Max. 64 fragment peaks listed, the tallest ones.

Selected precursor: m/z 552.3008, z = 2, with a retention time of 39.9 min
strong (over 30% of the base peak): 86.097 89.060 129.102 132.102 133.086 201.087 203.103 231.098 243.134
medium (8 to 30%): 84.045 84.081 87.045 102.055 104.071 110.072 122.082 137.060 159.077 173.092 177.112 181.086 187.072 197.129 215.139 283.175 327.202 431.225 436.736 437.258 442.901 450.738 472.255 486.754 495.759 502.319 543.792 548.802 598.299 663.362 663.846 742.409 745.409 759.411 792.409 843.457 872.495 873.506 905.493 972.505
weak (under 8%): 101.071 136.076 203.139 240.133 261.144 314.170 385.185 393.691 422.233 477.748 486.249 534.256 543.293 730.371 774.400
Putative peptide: TEKNKELEI
Match probability: 0.98
Competing matches: none found
Modified residues: none | Calculated mass: 1102.5870 Da | Precursor mass error: +0.0 ppm | Intensity explained: 44% | Source protein: Nucleoprotein TPR (TPR, P12270) | Protein positions: 93-101 | Precursor neutral mass: 1102.587 Da | Residues whose order the peaks leave open: T1-E2, N4-E6
Marked peaks:
84.05 → immonium E-H2O
84.08 → immonium K-NH3
86.10 → immonium L/I
102.06 → immonium E
132.10 → y1
203.10 → a2
231.10 → b2
243.13 → y2-H2O
261.14 → y2
422.23 → b7^2
437.26 → y7^2
477.75 → b8-H2O^2
486.75 → b8^2
543.29 → parent-H2O^2
543.79 → parent-NH3^2
730.37 → b6
745.41 → y6
843.46 → b7
873.51 → y7
972.51 → b8

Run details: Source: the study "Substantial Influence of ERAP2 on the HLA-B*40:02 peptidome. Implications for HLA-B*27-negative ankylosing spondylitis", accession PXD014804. Species of origin: Homo sapiens. Experimental condition: strain: HMy2.C1R transfected with HLA-B*40:02; material: B lymphoblastoid cells; extract: HLA class I-bound peptides (W6/32 immunoaffinity, acid elution). The analysis was done without digesting the sample with a protease. The peptide ions were fragmented by HCD; the mass spectrometer was Q Exactive.